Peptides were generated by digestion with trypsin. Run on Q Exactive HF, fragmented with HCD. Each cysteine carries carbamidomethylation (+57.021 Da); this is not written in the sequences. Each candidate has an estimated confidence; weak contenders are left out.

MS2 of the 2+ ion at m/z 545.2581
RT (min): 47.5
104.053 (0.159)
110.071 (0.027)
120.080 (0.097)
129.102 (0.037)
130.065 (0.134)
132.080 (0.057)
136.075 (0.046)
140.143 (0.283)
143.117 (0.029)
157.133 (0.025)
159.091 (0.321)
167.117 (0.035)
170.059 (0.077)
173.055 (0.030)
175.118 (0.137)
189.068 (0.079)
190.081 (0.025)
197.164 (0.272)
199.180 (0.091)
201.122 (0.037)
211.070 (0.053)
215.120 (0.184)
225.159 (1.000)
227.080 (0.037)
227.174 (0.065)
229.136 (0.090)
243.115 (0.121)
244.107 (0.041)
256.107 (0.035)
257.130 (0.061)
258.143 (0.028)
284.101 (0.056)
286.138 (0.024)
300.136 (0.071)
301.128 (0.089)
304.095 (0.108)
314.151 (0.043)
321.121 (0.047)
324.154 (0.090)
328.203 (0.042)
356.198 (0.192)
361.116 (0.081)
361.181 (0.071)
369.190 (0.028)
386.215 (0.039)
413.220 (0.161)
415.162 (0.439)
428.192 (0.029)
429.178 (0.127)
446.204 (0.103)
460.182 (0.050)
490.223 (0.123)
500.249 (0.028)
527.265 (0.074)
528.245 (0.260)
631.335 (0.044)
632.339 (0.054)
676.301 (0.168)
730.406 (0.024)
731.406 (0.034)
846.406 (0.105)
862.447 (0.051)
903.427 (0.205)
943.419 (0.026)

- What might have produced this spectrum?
  WGGIWEADR
Match probability: 0.99

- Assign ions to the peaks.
  175.12 (y1 +R); 361.18 (y3 +AD); 490.22 (y4 +E); 676.30 (y5 +W); 846.41 (y7 +GI); 903.43 (y8 +G); 244.11 (b2 +WG); 301.13 (b3 +G); 159.09 (immonium W)

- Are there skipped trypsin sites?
  None.

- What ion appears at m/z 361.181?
  The peak at m/z 361.181 belongs to y3, i.e. the last 3 residues (ADR), charge 1+.